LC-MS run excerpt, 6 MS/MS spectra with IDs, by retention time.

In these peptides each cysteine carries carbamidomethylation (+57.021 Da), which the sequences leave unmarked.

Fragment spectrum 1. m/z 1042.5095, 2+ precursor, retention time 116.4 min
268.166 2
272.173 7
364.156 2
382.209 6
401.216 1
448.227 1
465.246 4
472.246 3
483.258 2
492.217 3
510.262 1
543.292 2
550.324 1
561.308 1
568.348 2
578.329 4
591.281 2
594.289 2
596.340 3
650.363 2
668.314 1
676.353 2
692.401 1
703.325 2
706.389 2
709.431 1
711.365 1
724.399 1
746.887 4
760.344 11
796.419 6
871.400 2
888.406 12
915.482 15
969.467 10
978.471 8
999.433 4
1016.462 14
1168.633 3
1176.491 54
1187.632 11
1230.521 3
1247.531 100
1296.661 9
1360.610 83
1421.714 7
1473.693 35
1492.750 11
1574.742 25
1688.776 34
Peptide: GAPGLNTLLACQQGCAAEPR
Confidence: near certain
Calculated mass: 2082.9939 Da; Species: Toxoplasma gondii; Measured neutral mass: 2083.004 Da
Ion assignments: 268.166 is int PGL; 272.173 is y2; 382.209 is int PGLN; 401.216 is y3; 472.246 is y4; 483.258 is int PGLNT; 510.262 is b6; 543.292 is y5; 594.289 is b7-NH3; 596.340 is int PGLNTL; 703.325 is y6; 706.389 is b8-H2O; 724.399 is b8; 760.344 is y7; 888.406 is y8; 969.467 is y18-H2O++; 978.471 is y18++; 999.433 is y9-NH3; 1016.462 is y9; 1176.491 is y10; 1247.531 is y11; 1360.610 is y12; 1473.693 is y13; 1574.742 is y14; 1688.776 is y15

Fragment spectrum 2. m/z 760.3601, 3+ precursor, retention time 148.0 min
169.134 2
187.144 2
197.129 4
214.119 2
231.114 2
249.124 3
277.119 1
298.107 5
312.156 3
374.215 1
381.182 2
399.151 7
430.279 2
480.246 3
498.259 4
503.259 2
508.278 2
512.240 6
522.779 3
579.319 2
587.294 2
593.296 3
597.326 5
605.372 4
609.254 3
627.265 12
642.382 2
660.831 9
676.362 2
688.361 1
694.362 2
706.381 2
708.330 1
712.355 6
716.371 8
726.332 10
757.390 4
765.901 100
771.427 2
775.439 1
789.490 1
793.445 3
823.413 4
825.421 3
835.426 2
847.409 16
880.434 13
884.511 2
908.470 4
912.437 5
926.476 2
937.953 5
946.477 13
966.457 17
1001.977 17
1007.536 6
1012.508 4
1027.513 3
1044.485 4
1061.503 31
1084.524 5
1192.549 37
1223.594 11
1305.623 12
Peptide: EFAGDNDPLFEAEREEALAR
Confidence: near certain
Calculated mass: 2278.0502 Da; Species: Toxoplasma gondii; Measured neutral mass: 2278.058 Da
Ion assignments: 249.124 is a2; 277.119 is b2; 430.279 is y4; 522.779 is y9++; 587.294 is y10++; 660.831 is y11++; 688.361 is y6; 757.390 is y13-NH3++; 765.901 is y13++; 823.413 is y14++; 880.434 is y15++; 937.953 is y16++; 966.457 is y17++; 1001.977 is y18++; 1027.513 is y9-NH3

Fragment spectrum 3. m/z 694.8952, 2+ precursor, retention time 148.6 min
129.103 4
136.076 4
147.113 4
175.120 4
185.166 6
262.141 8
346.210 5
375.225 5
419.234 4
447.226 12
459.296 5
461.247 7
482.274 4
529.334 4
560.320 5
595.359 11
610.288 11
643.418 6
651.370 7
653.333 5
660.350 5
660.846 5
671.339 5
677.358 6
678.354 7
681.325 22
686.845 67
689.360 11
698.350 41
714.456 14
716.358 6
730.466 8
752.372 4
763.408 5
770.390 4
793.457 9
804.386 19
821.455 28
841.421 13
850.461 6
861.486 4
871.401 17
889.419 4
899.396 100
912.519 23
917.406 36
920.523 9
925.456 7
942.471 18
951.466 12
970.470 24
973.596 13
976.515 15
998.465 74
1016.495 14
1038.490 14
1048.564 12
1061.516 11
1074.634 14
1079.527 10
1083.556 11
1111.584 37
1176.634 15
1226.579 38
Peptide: VISLDM[+15.9949]AALIAGAK
Confidence: very likely
Calculated mass: 1387.7745 Da; Measured neutral mass: 1387.776 Da
Ion assignments: 129.103 is y1-H2O; 147.113 is y1; 185.166 is a2; 346.210 is y4; 459.296 is y5; 643.418 is y7; 714.456 is y8; 861.486 is y9; 912.519 is y10-CH4SO; 976.515 is y10; 1176.634 is y12

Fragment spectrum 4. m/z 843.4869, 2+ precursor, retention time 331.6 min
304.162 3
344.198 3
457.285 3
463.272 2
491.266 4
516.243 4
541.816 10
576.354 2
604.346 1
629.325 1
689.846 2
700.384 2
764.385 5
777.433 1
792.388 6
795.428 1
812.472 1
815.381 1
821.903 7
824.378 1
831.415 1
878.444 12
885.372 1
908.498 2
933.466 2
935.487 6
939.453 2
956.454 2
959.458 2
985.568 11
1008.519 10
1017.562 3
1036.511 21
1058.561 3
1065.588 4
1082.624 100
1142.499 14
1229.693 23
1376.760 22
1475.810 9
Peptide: IPVFFPPSLASEILR
Confidence: very likely
Calculated mass: 1684.9552 Da; Species: Toxoplasma gondii; Measured neutral mass: 1684.959 Da
Ion assignments: 344.198 is int PVF; 457.285 is b4; 491.266 is int PVFF; 541.816 is y10++; 576.354 is a5; 604.346 is b5; 985.568 is y9; 1065.588 is y10-NH3; 1082.624 is y10; 1229.693 is y11; 1376.760 is y12

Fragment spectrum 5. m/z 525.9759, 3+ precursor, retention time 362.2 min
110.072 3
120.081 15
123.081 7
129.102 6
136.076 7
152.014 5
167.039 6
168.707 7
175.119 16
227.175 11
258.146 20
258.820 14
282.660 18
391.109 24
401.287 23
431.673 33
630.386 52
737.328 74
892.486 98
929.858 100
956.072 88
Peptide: SGLLLLSDFTQILR
Confidence: very likely
Calculated mass: 1574.9032 Da; Measured neutral mass: 1574.906 Da
Ion assignments: 120.081 is imm F; 175.119 is y1; 258.146 is b3; 401.287 is y3; 630.386 is y5; 892.486 is y7

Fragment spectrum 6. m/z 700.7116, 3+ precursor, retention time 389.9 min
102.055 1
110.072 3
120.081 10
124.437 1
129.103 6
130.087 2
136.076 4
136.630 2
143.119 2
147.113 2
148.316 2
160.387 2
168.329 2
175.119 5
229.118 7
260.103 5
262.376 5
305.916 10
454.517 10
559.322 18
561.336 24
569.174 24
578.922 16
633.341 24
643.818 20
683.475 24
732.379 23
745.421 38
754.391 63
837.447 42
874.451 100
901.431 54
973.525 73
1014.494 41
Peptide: HADVFLAM[+15.9949]LLVESVAALER
Confidence: very likely
Calculated mass: 2099.1085 Da; Species: Toxoplasma gondii; Measured neutral mass: 2099.113 Da
Ion assignments: 102.055 is imm E; 110.072 is imm H; 120.081 is imm F; 175.119 is y1; 229.118 is int VE; 559.322 is y5; 745.421 is y7; 754.391 is b7; 874.451 is y8; 901.431 is b8; 973.525 is y9; 1014.494 is b9

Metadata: Species in the dataset: Homo sapiens and Toxoplasma gondii RH. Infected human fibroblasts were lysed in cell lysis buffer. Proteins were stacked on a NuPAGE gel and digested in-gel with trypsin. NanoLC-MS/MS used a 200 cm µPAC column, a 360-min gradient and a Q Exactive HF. Recorded for this sample: strain: RH AP2XII-1 mAID / AP2XI-2 mAID; material: infected human foreskin fibroblast cells; genotype: AP2XII-1 and AP2XI-2 conditional double knockdown (auxin-inducible degron); treatment: indole-3-acetic acid (AP2 depletion); time: 48 h; medium: DMEM with 10% fetal bovine serum. The peptides result from digestion with trypsin. Recorded on Q Exactive HF.